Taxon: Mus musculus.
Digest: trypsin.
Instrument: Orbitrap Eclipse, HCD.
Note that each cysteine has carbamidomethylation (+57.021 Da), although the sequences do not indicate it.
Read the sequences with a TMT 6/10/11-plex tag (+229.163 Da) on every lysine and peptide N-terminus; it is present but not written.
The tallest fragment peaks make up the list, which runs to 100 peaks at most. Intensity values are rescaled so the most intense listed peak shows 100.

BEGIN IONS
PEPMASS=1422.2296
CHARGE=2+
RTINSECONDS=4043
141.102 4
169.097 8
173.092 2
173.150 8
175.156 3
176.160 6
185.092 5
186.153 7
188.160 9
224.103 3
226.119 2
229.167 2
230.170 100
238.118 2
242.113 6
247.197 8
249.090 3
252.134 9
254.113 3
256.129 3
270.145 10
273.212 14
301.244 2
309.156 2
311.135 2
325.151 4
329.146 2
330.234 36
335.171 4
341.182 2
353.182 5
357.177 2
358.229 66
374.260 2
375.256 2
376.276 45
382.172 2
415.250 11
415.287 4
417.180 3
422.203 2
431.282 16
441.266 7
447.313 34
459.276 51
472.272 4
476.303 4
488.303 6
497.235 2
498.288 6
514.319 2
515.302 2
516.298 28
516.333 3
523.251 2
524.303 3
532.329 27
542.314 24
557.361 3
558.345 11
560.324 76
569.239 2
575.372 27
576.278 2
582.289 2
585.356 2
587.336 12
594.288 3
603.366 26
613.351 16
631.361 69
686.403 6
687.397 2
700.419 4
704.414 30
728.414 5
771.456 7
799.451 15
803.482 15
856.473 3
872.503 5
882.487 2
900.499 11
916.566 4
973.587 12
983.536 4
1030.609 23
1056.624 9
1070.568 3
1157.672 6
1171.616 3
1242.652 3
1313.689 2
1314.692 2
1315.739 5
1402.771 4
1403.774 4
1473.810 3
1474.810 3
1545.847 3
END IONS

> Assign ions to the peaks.
376.276 (y1); 447.313 (y2); 575.372 (y3); 704.414 (y4); 803.482 (y5); 916.566 (y6); 973.587 (y7); 358.229 (b1); 459.276 (b2); 560.324 (b3); 631.361 (b4); 728.414 (b5); 799.451 (b6); 900.499 (b7); 557.361 (y3-H2O); 558.345 (y3-NH3); 686.403 (y4-H2O); 1056.624 (y8-CH4SO); 1157.672 (y9-CH4SO); 1315.739 (y11-CH4SO); 1402.771 (y12-CH4SO); 1473.810 (y13-CH4SO); 441.266 (b2-H2O); 542.314 (b3-H2O); 613.351 (b4-H2O); 882.487 (b7-H2O); 983.536 (b8-CH4SO); 1070.568 (b9-CH4SO); 1171.616 (b10-CH4SO); 1242.652 (b11-CH4SO); 1313.689 (b12-CH4SO); 330.234 (a1); 431.282 (a2); 532.329 (a3); 603.366 (a4); 700.419 (a5); 771.456 (a6); 872.503 (a7); 141.102 (internal-AP-CO); 169.097 (internal-AP); 173.092 (internal-TA); 249.090 (internal-TM[Oxidation]); 252.134 (internal-TAP-H2O); 270.145 (internal-TAP); 311.135 (internal-EQA-H2O); 329.146 (internal-EQA); 341.182 (internal-TAPA); 357.177 (internal-VEQ); 417.180 (internal-PATM[Oxidation]); 230.170 (whole tag); 1314.692 (b12-CH4SO M+1); 1403.774 (y12-CH4SO M+1); 1474.810 (y13-CH4SO M+1)

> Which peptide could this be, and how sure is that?
QTTAPATM[Oxidation]STAASGTTM[Oxidation]GLVEQAK
Certainty: 0.99

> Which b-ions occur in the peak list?
b1, b2, b3, b4, b5, b6 and b7.

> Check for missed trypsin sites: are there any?
No.

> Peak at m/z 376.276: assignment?
You are looking at y1 at m/z 376.276, which corresponds to the last residue (K), charge 1+.

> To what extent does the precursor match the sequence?
Calculated m/z: 1422.2302; error: -0.4 ppm.